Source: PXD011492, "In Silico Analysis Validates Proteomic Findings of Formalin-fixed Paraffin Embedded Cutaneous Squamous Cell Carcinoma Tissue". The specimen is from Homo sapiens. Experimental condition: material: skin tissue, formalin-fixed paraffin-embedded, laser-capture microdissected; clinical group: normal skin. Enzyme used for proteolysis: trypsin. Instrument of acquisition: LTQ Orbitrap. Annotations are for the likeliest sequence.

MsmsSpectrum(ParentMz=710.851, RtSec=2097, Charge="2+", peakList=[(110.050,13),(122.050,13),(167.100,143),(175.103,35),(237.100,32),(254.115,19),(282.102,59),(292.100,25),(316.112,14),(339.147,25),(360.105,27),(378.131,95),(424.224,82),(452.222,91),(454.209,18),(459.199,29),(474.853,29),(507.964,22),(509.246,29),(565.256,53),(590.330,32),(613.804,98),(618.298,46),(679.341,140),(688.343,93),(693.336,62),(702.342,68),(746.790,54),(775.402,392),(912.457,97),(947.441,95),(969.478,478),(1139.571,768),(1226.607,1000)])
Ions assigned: 590.330: y(6), 775.402: y(8), 912.457: y(9), 969.478: y(10), 1139.571: y(12), 1226.607: y(13), 613.804: y(13)(2+), 339.147: b(3), 452.222: b(4), 509.246: b(5), 565.256: b(12)-H2O(2+), 424.224: a(4), 702.342: precursor-NH3(2+)
Best hit: H(+57.02)SGIGHGQASSAVR [0.50]; alternatively (+57.02)-HSGIGHGQASSAVR [0.40]
From protein: Filaggrin (FLG, P20930)
Neutral mass: 1419.687 Da